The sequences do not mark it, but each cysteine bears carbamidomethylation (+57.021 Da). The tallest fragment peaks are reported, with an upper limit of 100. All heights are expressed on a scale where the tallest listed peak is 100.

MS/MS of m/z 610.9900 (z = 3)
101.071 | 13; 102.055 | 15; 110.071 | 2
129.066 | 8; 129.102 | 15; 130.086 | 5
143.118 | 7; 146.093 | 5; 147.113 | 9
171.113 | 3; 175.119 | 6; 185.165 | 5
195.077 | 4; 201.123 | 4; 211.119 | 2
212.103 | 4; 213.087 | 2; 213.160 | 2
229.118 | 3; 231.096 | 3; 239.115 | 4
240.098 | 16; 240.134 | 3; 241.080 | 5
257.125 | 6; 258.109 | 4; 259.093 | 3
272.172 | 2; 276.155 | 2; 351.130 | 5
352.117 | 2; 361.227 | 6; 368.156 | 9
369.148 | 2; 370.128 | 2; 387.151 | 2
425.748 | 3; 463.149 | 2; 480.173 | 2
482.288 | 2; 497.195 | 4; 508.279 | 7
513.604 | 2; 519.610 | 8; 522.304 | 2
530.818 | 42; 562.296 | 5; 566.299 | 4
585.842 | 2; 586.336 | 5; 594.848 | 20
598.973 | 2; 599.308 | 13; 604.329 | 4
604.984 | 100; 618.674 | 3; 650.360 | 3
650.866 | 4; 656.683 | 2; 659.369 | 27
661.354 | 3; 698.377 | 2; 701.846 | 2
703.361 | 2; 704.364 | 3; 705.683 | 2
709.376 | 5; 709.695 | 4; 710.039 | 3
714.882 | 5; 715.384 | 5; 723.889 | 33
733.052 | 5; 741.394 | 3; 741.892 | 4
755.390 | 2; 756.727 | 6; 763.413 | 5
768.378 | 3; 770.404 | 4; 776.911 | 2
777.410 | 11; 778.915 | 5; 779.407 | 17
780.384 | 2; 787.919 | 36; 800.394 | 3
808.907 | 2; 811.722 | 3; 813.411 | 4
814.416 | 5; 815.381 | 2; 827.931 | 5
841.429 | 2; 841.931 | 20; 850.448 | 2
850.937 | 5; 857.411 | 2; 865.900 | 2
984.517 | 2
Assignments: y1 +R (175.119); y5^2+ (361.227); y6^2+ +E (425.748); y7^2+ +L (482.288); y8^2+ +P (530.818); y9^2+ +Q (594.848); y10^2+ +E (659.369); y11^2+ +E (723.889); y12^2+ +Q (787.919); b2 +QQ (257.125); y8-NH3^2+ (522.304); y9-H2O^2+ (585.842); y9-NH3^2+ (586.336); y10-H2O^2+ (650.360); y11-H2O^2+ (714.882); y12-H2O^2+ (778.915); y12-NH3^2+ (779.407); b2-H2O (239.115); b2-NH3 (240.098); b3-NH3 (368.156); b4-NH3 (497.195); a1 (101.071); prec-H2O^3+ (604.984); int. EV-CO (201.123); int. EV (229.118); int. EE-CO (231.096); int. EE-H2O (241.080); int. QE (258.109); int. EE (259.093); int. QEE (387.151); imm. E (102.055); y10-H2O^2+ iso1 (650.866); y11-H2O^2+ iso1 (715.384)
Leading candidate: QQQEEQPLEVRKYR, near certain
Theoretical neutral mass: 1829.9384 Da; Share of listed intensity explained: 60%; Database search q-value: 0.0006; Order not fixed by the main ion series: V10-Y13

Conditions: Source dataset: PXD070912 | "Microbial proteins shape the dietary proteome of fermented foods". Metaproteomic survey of 17 fermented foods, each analysed in triplicate, to measure how much microbial protein contributes to the food proteome. This subset holds three tempeh runs. Sample conditions: material: tempeh; extract: SDS lysate, S-Trap tryptic peptides. The protein sample was treated with trypsin for digestion. Tandem mass spectra were obtained on Orbitrap Exploris 480 by means of HCD fragmentation.